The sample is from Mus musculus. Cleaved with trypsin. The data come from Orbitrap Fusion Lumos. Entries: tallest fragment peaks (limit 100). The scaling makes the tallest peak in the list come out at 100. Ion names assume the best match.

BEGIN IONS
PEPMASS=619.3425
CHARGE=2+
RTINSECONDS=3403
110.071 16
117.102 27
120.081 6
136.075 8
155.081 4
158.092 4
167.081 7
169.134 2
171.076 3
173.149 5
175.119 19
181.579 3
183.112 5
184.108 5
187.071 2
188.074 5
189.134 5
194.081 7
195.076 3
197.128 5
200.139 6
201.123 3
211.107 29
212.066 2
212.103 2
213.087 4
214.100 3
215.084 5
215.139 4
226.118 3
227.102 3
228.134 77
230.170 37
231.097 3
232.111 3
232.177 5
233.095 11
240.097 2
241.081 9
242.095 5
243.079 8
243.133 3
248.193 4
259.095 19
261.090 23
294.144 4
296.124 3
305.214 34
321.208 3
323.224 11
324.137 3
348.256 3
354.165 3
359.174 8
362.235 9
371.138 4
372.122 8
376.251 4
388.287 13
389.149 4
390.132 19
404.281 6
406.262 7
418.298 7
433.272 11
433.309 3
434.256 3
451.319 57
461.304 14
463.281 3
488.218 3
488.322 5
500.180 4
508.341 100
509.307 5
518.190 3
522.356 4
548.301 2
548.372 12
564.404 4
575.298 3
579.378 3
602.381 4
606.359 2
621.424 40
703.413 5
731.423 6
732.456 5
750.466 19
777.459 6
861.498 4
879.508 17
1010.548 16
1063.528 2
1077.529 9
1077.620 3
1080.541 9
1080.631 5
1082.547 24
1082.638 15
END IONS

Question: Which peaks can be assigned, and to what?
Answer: 451.319 = y1, 508.341 = y2, 621.424 = y3, 750.466 = y4, 879.508 = y5, 1010.548 = y6, 228.134 = b2, 359.174 = b3, 488.218 = b4, 433.309 = y1-H2O, 732.456 = y4-H2O, 861.498 = y5-H2O, 211.107 = b2-NH3, 200.139 = a2, 371.138 = internal-QME-H2O, 372.122 = internal-MEE-H2O, 389.149 = internal-QME, 390.132 = internal-MEE, 518.190 = internal-QMEE, 305.214 = cleaved tag

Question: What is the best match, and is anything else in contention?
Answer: VQMEELGK(tmtpro), very high

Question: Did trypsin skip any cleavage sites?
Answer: No missed cleavages.